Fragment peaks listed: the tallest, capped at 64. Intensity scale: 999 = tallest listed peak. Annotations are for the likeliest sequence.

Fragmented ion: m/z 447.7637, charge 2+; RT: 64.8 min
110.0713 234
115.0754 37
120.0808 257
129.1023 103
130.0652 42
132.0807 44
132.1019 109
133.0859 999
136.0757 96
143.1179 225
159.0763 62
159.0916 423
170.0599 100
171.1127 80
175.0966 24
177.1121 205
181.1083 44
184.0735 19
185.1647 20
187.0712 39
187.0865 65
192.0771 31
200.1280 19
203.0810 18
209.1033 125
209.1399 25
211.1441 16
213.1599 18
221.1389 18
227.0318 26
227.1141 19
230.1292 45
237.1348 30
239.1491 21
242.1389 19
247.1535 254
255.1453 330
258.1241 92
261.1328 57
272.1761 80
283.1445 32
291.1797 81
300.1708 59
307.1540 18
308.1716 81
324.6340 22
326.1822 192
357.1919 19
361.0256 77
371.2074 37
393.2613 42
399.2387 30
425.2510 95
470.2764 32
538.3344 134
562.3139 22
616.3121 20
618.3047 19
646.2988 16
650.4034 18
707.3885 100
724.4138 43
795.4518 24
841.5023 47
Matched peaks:
- 255.1453: y(2) +HV
- 326.1822: y(3) +A
- 425.2510: y(4) +V
- 538.3344: y(5) +L
- 724.4138: y(6) +W
- 795.4518: y(7) +A
- 171.1127: b(2) +VA
- 357.1919: b(3) +W
- 470.2764: b(4) +L
- 237.1348: y(2)-H2O
- 308.1716: y(3)-H2O
- 143.1179: a(2)
- 371.2074: internal-AWL
- 399.2387: internal-WLV
- 110.0713: imm H
- 159.0916: imm W
Possible sequences:
#1 VAWLVAHV, 99%
PTMs: none
Calculated monoisotopic mass: 893.5123 Da
Error: +0.6 ppm
Intensity explained: 35%
Protein match: Mediator of RNA polymerase II transcription subunit 24 (MED24, O75448)
Location: 621-628
Protein's organism: Homo sapiens
Precursor neutral mass: 893.513 Da

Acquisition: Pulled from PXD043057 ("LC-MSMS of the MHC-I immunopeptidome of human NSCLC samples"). This one is from Homo sapiens. Sample conditions: material: lung tumor tissue; clinical group: non-small cell lung carcinoma; extract: MHC class I immunoprecipitation (W6/32), eluted peptides. The experiment did not involve protease digestion of the sample. Instrument for these spectra: orbitrap.